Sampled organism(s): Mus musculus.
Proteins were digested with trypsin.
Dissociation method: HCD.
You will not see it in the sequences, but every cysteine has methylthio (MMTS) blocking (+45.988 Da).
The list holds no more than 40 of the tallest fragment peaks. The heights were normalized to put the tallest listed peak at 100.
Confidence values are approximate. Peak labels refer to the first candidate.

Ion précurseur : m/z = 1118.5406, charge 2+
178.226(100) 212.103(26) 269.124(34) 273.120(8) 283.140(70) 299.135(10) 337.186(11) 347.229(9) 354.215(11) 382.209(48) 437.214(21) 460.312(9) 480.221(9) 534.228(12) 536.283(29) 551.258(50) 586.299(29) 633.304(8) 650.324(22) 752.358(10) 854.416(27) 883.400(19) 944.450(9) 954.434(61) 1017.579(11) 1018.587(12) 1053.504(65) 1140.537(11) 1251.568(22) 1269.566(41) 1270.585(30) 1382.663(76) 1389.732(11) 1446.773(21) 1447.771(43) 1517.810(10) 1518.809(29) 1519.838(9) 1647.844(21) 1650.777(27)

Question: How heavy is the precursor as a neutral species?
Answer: Multiplying (m/z − 1.00728) by 2 gives a neutral mass of 2235.067 Da.

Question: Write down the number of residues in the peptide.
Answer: Residue count: 21.

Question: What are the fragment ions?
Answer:
  586.299 y5
  854.416 y8
  437.214 b4
  536.283 b5
  752.358 b7
  883.400 b8
  954.434 b9
  1053.504 b10
  1140.537 b11
  1382.663 b13
  1650.777 b16
  1251.568 b12-H2O
  212.103 internal NP
  269.124 internal PGN
  283.140 internal PNA
  382.209 internal LPGN
  480.221 internal PGNPN
  551.258 internal PGNPNA

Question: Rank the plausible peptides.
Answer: HGLEVSEMAVSELPGNPNAVW
Estimated probability: 99%
Other contenders: n/a

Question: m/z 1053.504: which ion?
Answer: The signal at m/z 1053.504 is annotated b10: the first 10 residues (HGLEVSEMAV), charge 1+.